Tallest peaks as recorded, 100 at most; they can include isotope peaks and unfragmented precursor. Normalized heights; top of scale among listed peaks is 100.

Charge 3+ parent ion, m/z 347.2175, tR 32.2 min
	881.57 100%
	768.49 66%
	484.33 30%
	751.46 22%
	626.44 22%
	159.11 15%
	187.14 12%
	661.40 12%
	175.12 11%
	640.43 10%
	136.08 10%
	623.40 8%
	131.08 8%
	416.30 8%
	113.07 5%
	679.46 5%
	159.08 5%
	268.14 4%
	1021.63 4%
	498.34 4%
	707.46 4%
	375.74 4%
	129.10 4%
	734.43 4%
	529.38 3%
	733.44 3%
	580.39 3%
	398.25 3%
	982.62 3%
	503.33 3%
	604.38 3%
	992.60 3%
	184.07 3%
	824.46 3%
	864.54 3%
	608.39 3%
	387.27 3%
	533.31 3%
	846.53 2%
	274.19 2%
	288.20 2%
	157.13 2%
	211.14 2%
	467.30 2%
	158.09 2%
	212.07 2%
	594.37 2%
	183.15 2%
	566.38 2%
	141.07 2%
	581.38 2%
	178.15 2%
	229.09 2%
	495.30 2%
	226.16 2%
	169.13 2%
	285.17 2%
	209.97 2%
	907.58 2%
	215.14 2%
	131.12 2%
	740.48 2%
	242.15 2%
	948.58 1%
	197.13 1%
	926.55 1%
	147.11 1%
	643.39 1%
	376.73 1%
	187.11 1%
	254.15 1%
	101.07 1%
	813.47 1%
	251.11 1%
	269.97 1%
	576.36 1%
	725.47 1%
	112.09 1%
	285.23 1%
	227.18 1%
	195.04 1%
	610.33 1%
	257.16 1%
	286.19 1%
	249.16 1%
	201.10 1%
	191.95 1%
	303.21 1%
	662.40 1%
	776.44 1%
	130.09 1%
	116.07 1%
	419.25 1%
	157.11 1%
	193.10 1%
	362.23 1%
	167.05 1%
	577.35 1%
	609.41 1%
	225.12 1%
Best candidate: GTLQRPLVR (high)
Mods: none
Elemental formula: C45H82N16O12
Bond coverage: 8 of 8
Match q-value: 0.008
Protein match: Low-density lipoprotein receptor-related protein 10 (LRP10, Q7Z4F1)
Precursor neutral mass: 1038.631 Da
Order not shown by the fragments: none
Assigned peaks: 175.12 y1 | 274.19 y2 | 387.27 y3 | 484.33 y4 | 640.43 y5 | 768.49 y6 | 881.57 y7 | 982.62 y8 | 159.08 b2 | 157.11 y1-18 | 158.09 y1-17 | 257.16 y2-17 | 467.30 y4-17 | 623.40 y5-17 | 751.46 y6-17 | 864.54 y7-17 | 141.07 b2-18 | 254.15 b3-18 | 131.08 a2 | 183.15 internal-PL-28 | 187.14 internal-TL-28 | 197.13 internal-TL-18 | 211.14 internal-PL | 215.14 internal-TL | 242.15 internal-LQ | 285.17 internal-QR | 398.25 internal-LQR | 495.30 internal-LQRP | 101.07 imm(Q) | 112.09 imm(R-17)

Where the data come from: The sample material stems from Homo sapiens. Immunopeptidomics of the human ECN90 beta-cell line, resting or exposed to interferon-alpha, to see how the cytokine changes the HLA class I peptide repertoire. Only interferon-alpha-treated runs are present in this subset, with biological replicates split into odd and even HPLC fractions. Sample details: strain: ECN90 beta-cell line; material: pancreatic beta cells; treatment: interferon-alpha; fraction: even HPLC fractions pool. Enzyme: none (no digestion step). These spectra were measured on Q Exactive HF.